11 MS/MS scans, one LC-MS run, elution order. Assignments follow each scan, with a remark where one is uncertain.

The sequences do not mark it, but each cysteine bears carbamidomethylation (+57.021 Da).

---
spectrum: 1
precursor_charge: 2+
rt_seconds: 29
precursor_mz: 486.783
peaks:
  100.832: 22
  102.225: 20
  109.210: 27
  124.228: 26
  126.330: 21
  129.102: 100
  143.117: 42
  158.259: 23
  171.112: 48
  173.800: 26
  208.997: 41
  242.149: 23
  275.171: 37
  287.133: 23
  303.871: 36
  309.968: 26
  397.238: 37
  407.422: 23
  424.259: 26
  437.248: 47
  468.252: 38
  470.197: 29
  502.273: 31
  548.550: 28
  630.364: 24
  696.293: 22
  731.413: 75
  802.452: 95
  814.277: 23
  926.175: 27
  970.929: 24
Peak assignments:
- y4, 502.273
- y5, 630.364
- y6, 731.413
- y7, 802.452
- y8^2+, 437.248
- b2, 171.112
- b3, 242.149
- a2, 143.117
Plausible peptides: {"VAATKQAQR": "99%"}

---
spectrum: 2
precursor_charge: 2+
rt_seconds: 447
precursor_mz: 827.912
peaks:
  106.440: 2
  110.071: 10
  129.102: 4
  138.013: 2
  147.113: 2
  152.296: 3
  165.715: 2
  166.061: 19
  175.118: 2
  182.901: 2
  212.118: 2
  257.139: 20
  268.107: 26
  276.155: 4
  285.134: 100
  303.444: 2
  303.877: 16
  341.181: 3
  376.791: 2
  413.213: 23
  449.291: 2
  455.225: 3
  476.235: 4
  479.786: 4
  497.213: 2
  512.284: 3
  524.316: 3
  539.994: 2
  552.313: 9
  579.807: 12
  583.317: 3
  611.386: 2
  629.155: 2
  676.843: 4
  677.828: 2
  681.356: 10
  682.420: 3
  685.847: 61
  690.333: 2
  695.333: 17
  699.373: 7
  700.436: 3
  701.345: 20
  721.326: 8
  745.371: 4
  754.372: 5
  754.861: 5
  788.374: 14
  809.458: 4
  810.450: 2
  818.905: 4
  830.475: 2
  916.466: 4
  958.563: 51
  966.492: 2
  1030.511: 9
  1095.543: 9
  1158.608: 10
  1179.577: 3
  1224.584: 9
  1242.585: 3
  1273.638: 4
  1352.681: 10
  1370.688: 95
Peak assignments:
- y1, 147.113
- y2, 276.155
- y4, 476.235
- y6, 701.345
- y7, 788.374
- y8, 916.466
- y9, 1030.511
- y10, 1158.608
- y10^2+, 579.807
- y11, 1273.638
- y12, 1370.688
- y12^2+, 685.847
- y13^2+, 754.372
- b2, 285.134
- b4, 497.213
- b10, 1179.577
- b12^2+, 690.333
- b13^2+, 754.861
- y1-H2O, 129.102
- y12-H2O, 1352.681
- y12-H2O^2+, 676.843
- y13-H2O^2+, 745.371
- a2, 257.139
- precursor-H2O^2+, 818.905
- internal PDK, 341.181
- internal PDKN, 455.225
- internal PDKNK, 583.317
- immonium H, 110.071
Plausible peptides: {"FHPDKNKSPQAEEK": "99%"}

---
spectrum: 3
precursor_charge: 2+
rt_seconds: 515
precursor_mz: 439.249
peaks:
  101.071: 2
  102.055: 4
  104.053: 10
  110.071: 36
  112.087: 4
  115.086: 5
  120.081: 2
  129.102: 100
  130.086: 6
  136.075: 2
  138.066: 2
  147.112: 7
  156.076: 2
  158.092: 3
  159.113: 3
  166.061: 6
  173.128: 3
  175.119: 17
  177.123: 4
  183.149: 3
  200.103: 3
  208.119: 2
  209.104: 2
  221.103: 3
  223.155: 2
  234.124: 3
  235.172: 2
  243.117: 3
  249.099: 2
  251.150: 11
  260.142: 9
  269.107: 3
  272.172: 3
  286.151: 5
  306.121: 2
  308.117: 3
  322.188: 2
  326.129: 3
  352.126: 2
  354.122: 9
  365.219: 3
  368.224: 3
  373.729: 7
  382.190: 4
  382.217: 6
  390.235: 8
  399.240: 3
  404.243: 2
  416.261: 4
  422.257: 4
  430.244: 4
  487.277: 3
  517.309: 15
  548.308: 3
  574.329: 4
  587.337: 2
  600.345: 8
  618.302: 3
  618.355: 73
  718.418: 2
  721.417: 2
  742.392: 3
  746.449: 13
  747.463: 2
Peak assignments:
- y1, 175.119
- y3, 416.261
- y4, 517.309
- y5, 618.355
- y6, 746.449
- y6^2+, 373.729
- b2, 260.142
- y1-NH3, 158.092
- y2-NH3, 286.151
- y5-H2O, 600.345
- y6-NH3^2+, 365.219
- b2-NH3, 243.117
- precursor-H2O^2+, 430.244
- immonium Q, 101.071
- immonium M, 104.053
- immonium R-NH3, 112.087
Plausible peptides: {"MKTTIQR": "98%"}

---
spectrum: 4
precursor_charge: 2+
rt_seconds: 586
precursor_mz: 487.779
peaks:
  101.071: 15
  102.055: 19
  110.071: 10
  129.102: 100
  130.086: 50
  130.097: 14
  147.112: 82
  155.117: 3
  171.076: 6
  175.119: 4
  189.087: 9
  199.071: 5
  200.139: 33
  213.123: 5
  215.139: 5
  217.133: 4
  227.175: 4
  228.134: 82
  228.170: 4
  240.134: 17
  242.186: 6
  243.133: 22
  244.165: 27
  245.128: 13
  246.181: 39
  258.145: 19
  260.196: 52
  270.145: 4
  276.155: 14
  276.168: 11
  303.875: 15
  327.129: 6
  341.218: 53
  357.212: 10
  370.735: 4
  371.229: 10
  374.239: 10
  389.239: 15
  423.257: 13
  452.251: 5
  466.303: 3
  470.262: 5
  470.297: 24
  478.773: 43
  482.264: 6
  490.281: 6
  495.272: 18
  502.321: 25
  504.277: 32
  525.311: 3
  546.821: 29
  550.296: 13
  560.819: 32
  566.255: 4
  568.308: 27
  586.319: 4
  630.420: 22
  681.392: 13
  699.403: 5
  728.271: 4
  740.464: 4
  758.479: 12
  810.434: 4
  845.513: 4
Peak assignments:
- y1, 147.112
- y2, 276.155
- y3, 389.239
- y4, 502.321
- y5, 630.420
- y6, 758.479
- y7, 845.513
- y7^2+, 423.257
- b5, 586.319
- b6, 699.403
- y1-H2O, 129.102
- y1-NH3, 130.086
- y2-H2O, 258.145
- y3-H2O, 371.229
- y6-H2O, 740.464
- y6-H2O^2+, 370.735
- b2-H2O, 199.071
- b3-H2O, 327.129
- b5-H2O, 568.308
- b6-H2O, 681.392
- b7-H2O, 810.434
- a1, 102.055
- a2, 189.087
- precursor-H2O^2+, 478.773
- immonium Q, 101.071
Plausible peptides: {"ESQKLLEK": "99%"}

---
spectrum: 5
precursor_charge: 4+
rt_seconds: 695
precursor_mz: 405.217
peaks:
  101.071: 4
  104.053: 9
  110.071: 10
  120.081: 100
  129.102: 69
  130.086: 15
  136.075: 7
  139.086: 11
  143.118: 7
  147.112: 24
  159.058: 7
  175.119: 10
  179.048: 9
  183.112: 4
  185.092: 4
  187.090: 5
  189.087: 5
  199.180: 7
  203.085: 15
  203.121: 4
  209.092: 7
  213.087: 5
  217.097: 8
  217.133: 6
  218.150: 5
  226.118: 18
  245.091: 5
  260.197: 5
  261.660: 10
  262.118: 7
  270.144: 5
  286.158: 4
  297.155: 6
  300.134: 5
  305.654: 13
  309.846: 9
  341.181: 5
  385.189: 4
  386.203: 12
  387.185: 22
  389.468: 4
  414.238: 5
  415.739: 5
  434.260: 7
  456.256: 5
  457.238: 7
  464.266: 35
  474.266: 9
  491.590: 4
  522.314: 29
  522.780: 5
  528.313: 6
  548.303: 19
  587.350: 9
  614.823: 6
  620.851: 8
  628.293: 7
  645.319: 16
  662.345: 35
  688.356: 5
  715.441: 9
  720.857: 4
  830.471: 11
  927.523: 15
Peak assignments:
- y1, 147.112
- y2, 218.150
- y4, 474.266
- y5, 587.350
- y6, 715.441
- y7, 830.471
- y7^2+, 415.739
- y8, 927.523
- y8^2+, 464.266
- y8^3+, 309.846
- y9^2+, 528.313
- y11^2+, 620.851
- y11^3+, 414.238
- y1-H2O, 129.102
- y1-NH3, 130.086
- y4-H2O, 456.256
- y4-NH3, 457.238
- b4-CH4SO, 385.189
- internal KPD, 341.181
- immonium Q, 101.071
- immonium M, 104.053
Plausible peptides: {"M(+15.99)MVANKPDKIQQAK": "55%", "MM(+15.99)VANKPDKIQQAK": "45%"}
Too few site-determining ions to place the modification firmly.

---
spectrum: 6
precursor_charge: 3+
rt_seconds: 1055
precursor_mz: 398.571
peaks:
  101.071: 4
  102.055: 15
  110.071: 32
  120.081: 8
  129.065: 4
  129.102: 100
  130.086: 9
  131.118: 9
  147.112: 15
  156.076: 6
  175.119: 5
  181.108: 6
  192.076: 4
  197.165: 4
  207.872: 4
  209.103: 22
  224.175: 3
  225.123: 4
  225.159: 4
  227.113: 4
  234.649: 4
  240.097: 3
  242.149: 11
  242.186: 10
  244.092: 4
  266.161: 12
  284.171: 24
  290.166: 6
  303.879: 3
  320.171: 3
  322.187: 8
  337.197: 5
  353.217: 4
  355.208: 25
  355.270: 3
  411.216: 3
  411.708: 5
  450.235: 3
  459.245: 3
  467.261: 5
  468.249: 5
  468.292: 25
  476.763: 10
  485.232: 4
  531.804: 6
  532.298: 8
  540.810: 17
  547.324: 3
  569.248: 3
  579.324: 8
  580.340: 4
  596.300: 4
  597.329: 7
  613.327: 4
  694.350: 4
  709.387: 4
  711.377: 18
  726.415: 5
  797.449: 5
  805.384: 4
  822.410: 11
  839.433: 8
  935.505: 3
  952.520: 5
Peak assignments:
- y1, 147.112
- y2, 284.171
- y3, 355.208
- y4, 468.292
- y4^2+, 234.649
- y5, 597.329
- y6, 711.377
- y7, 839.433
- y8, 952.520
- y8^2+, 476.763
- y9^2+, 540.810
- b2, 242.186
- b3, 355.270
- b6, 726.415
- y1-H2O, 129.102
- y1-NH3, 130.086
- y2-H2O, 266.161
- y3-H2O, 337.197
- y5-H2O, 579.324
- y5-H2O^2+, 290.166
- y6-NH3, 694.350
- y7-NH3, 822.410
- y7-H2O^2+, 411.216
- y7-NH3^2+, 411.708
- y8-NH3^2+, 468.249
- y9-H2O^2+, 531.804
- y9-NH3^2+, 532.298
- b2-H2O, 224.175
- b2-NH3, 225.159
- b5-NH3, 580.340
- b6-NH3, 709.387
- internal AH-CO, 181.108
- internal AH, 209.103
- internal LQ, 242.149
- internal NE, 244.092
- internal LAH, 322.187
- internal LQNE, 485.232
- immonium Q, 101.071
- immonium E, 102.055
- immonium H, 110.071
Plausible peptides: {"LKLQNELAHK": "99%"}

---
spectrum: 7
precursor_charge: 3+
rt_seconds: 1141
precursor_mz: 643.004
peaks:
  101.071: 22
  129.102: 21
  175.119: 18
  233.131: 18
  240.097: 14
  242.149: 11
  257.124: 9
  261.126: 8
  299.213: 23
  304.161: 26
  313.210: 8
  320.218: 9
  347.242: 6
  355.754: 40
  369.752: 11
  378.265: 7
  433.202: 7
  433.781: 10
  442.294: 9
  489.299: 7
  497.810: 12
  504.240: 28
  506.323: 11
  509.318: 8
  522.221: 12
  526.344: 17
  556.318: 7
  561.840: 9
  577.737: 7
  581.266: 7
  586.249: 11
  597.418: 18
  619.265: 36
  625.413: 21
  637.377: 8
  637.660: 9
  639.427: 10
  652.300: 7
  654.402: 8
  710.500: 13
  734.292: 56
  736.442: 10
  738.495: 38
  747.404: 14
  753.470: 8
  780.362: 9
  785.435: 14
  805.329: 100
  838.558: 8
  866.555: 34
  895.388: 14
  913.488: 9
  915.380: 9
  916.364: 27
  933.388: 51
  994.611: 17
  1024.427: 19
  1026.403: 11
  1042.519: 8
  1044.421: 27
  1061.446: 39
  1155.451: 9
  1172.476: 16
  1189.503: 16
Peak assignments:
- y1, 175.119
- y2, 304.161
- y3, 433.202
- y4, 504.240
- y5, 619.265
- y6, 734.292
- y7, 805.329
- y8, 933.388
- y9, 1061.446
- y10, 1189.503
- b4, 526.344
- b5, 625.413
- b5^2+, 313.210
- b6, 738.495
- b6^2+, 369.752
- b7, 866.555
- b7^2+, 433.781
- b8, 994.611
- b8^2+, 497.810
- b9^2+, 561.840
- y8-H2O, 915.380
- y8-NH3, 916.364
- y9-NH3, 1044.421
- y9-H2O^2+, 522.221
- y10-NH3, 1172.476
- y10-H2O^2+, 586.249
- b4-NH3, 509.318
- b8-NH3^2+, 489.299
- a5, 597.418
- a6, 710.500
- a7, 838.558
- internal IQ, 242.149
- internal QQ, 257.124
- immonium Q, 101.071
Plausible peptides: {"RKIQVLQQQADDAEER": "99%"}

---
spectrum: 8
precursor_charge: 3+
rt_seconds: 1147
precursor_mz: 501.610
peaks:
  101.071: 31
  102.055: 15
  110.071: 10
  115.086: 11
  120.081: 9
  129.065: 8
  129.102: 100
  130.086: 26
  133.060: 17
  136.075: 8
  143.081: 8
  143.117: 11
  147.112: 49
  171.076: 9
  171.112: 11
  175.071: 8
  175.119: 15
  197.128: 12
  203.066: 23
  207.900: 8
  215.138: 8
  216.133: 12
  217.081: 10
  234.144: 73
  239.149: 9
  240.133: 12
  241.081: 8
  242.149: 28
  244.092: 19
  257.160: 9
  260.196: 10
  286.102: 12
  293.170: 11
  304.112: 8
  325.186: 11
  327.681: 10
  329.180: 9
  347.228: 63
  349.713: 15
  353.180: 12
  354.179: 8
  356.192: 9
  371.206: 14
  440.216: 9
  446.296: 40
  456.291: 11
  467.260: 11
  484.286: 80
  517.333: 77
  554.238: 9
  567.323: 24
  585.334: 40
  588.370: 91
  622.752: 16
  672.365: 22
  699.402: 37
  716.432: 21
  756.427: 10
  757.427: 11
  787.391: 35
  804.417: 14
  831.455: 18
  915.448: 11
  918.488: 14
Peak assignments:
- y1, 147.112
- y2, 234.144
- y3, 347.228
- y4, 446.296
- y5, 517.333
- y6, 588.370
- y7, 716.432
- y8, 831.455
- y9, 918.488
- b2, 257.160
- b4, 371.206
- b5, 484.286
- b6, 585.334
- b6^2+, 293.170
- b7, 672.365
- b8, 787.391
- b9, 915.448
- y1-H2O, 129.102
- y1-NH3, 130.086
- y2-H2O, 216.133
- y4-NH3^2+, 215.138
- y7-NH3, 699.402
- y7-H2O^2+, 349.713
- b2-H2O, 239.149
- b2-NH3, 240.133
- b2-H2O^2+, 120.081
- b4-NH3, 354.179
- b5-NH3, 467.260
- b6-H2O, 567.323
- b7-H2O^2+, 327.681
- a5, 456.291
- internal AA-CO, 115.086
- internal AA, 143.081
- internal GI-CO, 143.117
- internal GI, 171.112
- internal SD-CO, 175.071
- internal SD, 203.066
- internal AAV, 242.149
- internal DQ, 244.092
- internal TSD-H2O, 286.102
- internal TSD, 304.112
- internal GGIT, 329.180
- internal QGGI, 356.192
- immonium Q, 101.071
Plausible peptides: {"KQGGITSDQAAVISK": "99%"}

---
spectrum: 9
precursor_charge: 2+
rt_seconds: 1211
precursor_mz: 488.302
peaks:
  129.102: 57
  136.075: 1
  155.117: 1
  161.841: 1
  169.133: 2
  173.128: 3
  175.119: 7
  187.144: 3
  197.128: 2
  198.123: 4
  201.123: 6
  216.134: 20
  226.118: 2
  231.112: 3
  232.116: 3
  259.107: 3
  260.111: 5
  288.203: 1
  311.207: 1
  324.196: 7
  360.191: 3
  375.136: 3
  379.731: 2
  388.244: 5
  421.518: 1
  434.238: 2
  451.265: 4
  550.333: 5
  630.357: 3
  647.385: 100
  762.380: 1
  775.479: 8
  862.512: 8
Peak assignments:
- y1, 175.119
- y2, 288.203
- y3, 451.265
- y4, 550.333
- y5, 647.385
- y5^2+, 324.196
- y6, 775.479
- y6^2+, 388.244
- y7, 862.512
- b2, 201.123
- y3-NH3, 434.238
- y5-NH3, 630.357
- y6-NH3^2+, 379.731
- b3-H2O, 311.207
- a2, 173.128
- internal PV-CO, 169.133
- internal PV, 197.128
- internal SK-H2O, 198.123
- internal SK, 216.134
- internal PVY, 360.191
- immonium Y, 136.075
Plausible peptides: {"LSKPVYLR": "99%"}

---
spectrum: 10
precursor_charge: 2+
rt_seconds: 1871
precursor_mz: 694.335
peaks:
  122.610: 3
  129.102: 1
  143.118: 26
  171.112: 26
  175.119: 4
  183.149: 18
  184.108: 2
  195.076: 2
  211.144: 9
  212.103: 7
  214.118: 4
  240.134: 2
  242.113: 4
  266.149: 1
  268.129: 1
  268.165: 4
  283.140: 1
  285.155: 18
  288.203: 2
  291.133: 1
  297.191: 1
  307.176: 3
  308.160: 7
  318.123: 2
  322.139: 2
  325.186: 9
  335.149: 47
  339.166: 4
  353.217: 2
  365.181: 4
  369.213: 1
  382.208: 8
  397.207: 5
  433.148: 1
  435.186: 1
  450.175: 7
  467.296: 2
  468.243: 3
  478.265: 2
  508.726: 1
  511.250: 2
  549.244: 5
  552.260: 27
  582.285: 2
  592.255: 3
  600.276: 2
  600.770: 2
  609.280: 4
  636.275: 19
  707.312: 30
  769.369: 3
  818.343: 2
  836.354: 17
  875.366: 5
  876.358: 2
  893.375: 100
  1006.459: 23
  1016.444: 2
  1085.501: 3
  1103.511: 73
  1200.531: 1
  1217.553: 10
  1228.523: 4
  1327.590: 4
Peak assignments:
- y1, 175.119
- y2, 335.149
- y3, 450.175
- y4, 549.244
- y5, 636.275
- y6, 707.312
- y7, 836.354
- y8, 893.375
- y9, 1006.459
- y10, 1103.511
- y10^2+, 552.260
- y11, 1217.553
- y11^2+, 609.280
- b2, 171.112
- b3, 285.155
- b4, 382.208
- y2-NH3, 318.123
- y3-NH3, 433.148
- y7-H2O, 818.343
- y8-H2O, 875.366
- y10-H2O, 1085.501
- y11-NH3, 1200.531
- y11-H2O^2+, 600.276
- y11-NH3^2+, 600.770
- b3-NH3, 268.129
- b4-NH3, 365.181
- b5-NH3, 478.265
- a2, 143.118
- internal PL-CO, 183.149
- internal NP-CO, 184.108
- internal PL, 211.144
- internal NP, 212.103
- internal VN, 214.118
- internal PLG, 268.165
- internal NPL, 325.186
- internal PLGE, 397.207
- internal PLGEA, 468.243
Plausible peptides: {"AVNPLGEASVDCR": "99%"}

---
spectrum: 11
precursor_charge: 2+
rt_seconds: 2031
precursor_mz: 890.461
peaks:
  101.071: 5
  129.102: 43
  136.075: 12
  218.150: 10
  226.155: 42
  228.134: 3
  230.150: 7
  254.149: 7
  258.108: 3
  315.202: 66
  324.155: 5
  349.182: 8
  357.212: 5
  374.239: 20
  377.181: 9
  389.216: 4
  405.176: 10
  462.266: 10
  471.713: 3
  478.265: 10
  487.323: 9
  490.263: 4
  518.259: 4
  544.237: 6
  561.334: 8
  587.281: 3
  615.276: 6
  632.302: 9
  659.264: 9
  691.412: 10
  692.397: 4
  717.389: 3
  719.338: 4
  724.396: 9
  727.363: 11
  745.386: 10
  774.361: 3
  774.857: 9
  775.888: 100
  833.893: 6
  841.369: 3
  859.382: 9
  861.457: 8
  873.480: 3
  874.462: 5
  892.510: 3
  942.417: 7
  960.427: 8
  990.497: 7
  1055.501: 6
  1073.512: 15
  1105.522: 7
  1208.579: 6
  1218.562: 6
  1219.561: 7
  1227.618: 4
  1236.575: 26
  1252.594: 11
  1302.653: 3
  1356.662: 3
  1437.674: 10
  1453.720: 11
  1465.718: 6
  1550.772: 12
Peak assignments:
- y2, 218.150
- y3, 315.202
- y4, 478.265
- y6, 692.397
- y8, 892.510
- y11, 1227.618
- y12, 1356.662
- y13, 1453.720
- y13^2+, 727.363
- y14, 1550.772
- y14^2+, 775.888
- b2, 230.150
- b12, 1302.653
- b13, 1465.718
- internal PPE, 324.155
- internal YPK, 389.216
- internal PPEGY, 544.237
- internal PPEGYD, 659.264
- immonium Y, 136.075
Plausible peptides: {"TKPPEGYDTVTLYPKA": "99%"}
Likely co-fragmented peptide: ITQGQFDEHYVLSSR (2+), giving y3 349.182, y4 462.266, y5 561.334, y6 724.396, y7 861.457, y8 990.497, y9 1105.522, y10 1252.594, y12 1437.674

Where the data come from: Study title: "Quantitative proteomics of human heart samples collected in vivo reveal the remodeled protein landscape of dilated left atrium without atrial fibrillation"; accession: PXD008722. Derived from Homo sapiens. Experimental condition: material: right atrium biopsy; clinical group: mitral valve regurgitation; fraction: 12. The digest was prepared with trypsin. Measured on Q Exactive (HCD).